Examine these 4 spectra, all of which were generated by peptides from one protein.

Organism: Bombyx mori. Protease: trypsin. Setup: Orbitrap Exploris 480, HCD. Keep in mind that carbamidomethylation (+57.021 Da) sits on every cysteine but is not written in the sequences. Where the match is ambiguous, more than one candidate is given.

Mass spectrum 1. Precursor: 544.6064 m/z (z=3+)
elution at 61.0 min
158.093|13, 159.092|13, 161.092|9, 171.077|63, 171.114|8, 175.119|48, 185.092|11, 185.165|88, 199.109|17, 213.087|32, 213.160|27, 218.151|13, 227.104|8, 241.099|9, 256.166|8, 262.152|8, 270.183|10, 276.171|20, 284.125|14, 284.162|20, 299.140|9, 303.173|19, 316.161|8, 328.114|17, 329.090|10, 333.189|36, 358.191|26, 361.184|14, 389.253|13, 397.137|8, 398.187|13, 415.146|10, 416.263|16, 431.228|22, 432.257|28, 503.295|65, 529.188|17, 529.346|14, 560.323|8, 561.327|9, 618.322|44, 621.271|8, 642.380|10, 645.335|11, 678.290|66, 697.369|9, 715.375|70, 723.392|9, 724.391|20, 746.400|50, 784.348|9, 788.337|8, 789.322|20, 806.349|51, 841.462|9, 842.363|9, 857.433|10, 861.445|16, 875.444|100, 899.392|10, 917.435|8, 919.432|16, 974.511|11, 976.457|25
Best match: FKLPDDSNPDAVASR
Certainty: 0.99
Fragment annotation: y1-17 158.093, y1 175.119, y2 262.152, b2 276.171, internal PDA 284.125, y3-17 316.161, internal PDD 328.114, y3 333.189, y7^2 358.191, b3 389.253, internal PDDS 415.146, y4 432.257, y5 503.295, internal PDDSN 529.188, y6 618.322, y7-18 697.369, y7 715.375, b8 917.435
Apparently also in the isolation window: LVEGCLIAGR [z=2] - b2 213.160, y4 416.263, y5 529.346, y7 746.400, y8 875.444, y9 974.511

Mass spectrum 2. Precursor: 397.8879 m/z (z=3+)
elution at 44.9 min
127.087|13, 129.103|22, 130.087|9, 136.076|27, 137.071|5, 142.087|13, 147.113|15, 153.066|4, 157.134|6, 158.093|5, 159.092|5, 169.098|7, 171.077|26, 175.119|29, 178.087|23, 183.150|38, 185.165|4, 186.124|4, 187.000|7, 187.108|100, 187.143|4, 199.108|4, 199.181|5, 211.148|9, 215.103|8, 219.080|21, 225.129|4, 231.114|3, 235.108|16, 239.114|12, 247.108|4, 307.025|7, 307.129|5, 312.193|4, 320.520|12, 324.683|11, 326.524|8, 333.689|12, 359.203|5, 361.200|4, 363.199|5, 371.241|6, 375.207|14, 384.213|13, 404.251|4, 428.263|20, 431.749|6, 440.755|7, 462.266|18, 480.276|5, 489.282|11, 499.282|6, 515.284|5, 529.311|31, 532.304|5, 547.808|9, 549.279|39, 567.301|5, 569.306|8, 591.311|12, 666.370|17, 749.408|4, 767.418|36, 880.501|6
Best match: DVPITHTGPVR
Certainty: 0.99
Fragment annotation: y1-17 158.093, y1 175.119, y3^2 186.124, a2 187.108, b2 215.103, internal TH 239.114, internal PIT 312.193, y6-18^2 324.683, y9^3 326.524, y6^2 333.689, y3 371.241, y7-18^2 375.207, y7^2 384.213, y4 428.263, y8-18^2 431.749, y8^2 440.755, y9-18^2 480.276, y9^2 489.282, y5 529.311, y6 666.370, y7-18 749.408, y7 767.418, y8 880.501

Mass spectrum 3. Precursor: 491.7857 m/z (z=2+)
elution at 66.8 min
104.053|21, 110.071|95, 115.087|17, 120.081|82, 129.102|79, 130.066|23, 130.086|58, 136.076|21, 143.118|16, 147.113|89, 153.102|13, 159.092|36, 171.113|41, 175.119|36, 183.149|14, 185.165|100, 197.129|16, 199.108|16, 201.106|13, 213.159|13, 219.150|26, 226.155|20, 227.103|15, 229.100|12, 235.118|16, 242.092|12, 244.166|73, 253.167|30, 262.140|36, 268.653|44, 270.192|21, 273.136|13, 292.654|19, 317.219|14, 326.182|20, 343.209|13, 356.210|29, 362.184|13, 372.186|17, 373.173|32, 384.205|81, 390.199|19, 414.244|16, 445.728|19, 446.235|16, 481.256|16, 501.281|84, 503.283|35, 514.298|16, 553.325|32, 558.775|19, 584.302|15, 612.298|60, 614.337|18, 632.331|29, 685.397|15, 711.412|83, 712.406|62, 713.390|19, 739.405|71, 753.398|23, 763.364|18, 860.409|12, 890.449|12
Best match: LRPWWPK
Certainty: 0.90
Fragment annotation: y1-18 129.102, y1-17 130.086, y1 147.113, imm. W 159.092, y2-18 226.155, y2 244.166, b2-17 253.167, b4-17^2 268.653, b2 270.192, b4 553.325, a5 711.412, b5 739.405
Apparently also in the isolation window: FVHPMPMELQDK [z=3] - y2 262.140, b3 384.205, y3 390.199, b4 481.256, y4 503.283, b5 612.298, y5 632.331, y6 763.364

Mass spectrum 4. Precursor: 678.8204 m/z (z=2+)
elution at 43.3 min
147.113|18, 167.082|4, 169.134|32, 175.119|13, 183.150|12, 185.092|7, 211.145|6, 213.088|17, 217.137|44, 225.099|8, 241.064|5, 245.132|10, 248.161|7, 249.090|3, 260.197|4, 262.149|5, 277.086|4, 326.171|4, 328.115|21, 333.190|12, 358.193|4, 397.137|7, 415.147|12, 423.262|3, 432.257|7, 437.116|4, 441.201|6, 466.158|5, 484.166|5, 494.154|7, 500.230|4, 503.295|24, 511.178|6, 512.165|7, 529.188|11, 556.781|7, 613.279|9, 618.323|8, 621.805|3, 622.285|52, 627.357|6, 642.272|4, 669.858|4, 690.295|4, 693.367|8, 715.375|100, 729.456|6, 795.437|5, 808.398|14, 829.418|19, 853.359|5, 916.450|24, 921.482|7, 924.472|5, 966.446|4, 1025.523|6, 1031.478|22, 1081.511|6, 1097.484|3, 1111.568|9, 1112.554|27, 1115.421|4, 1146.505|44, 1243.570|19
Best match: LPDDSNPDAVASR
Certainty: 0.90
Fragment annotation: y1 175.119, a2 183.150, internal PD-28 185.092, b2 211.145, internal PD 213.088, y2 262.149, b3 326.171, internal PDD 328.115, y3 333.190, y7^2 358.193, internal PDDS 415.147, y4 432.257, b4 441.201, y5 503.295, internal PDDSN 529.188, y12-18^2 613.279, y6 618.323, y12^2 622.285, b6 642.272, y7 715.375, y8 829.418, y9 916.450, y10 1031.478, y11 1146.505

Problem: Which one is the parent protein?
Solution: SHSP domain-containing protein (101745277, A0A8R2ARJ1).

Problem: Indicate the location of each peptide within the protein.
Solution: LRPWWPK (45-51), FKLPDDSNPDAVASR (111-125), LPDDSNPDAVASR (113-125), DVPITHTGPVR (148-158).

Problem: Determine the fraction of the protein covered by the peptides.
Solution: Out of 168 residues, 33; that is 20%.